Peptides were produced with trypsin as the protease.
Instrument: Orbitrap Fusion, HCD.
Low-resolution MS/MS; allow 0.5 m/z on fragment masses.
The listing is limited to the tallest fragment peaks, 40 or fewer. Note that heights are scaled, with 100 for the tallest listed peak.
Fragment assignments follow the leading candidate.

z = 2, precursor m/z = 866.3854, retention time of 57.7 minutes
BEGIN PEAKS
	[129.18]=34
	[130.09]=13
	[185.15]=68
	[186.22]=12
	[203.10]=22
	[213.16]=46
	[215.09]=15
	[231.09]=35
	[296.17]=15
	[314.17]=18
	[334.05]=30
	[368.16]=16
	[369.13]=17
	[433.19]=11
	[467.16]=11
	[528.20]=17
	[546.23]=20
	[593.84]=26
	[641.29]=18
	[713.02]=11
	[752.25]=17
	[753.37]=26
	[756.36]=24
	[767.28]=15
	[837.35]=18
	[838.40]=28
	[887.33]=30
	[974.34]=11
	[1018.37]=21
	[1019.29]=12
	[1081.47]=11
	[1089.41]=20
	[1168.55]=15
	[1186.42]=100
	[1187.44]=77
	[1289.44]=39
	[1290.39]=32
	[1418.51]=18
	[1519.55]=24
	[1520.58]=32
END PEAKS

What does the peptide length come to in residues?
15 residues long.

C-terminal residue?
K, that is, lysine.

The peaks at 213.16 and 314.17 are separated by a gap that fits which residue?
Subtraction gives 101.01, which matches the residue mass of threonine (T) (101.05).

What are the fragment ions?
641.29 = y5, 756.36 = y6 +D, 887.33 = y7 +M, 1018.37 = y8 +M, 1089.41 = y9 +A, 1186.42 = y10 +P, 593.84 = y10(2+), 1289.44 = y11 +C, 1418.51 = y12 +E, 1519.55 = y13 +T, 213.16 = b2 +VL, 314.17 = b3 +T, 546.23 = b5 +EC, 129.18 = y1-H2O, 231.09 = y2-NH3, 1168.55 = y10-H2O, 296.17 = b3-H2O, 528.20 = b5-H2O, 185.15 = a2, 1019.29 = y8+i, 1187.44 = y10+i, 1290.39 = y11+i

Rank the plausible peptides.
VLTECPAMMDTEYTK
Confidence: 0.99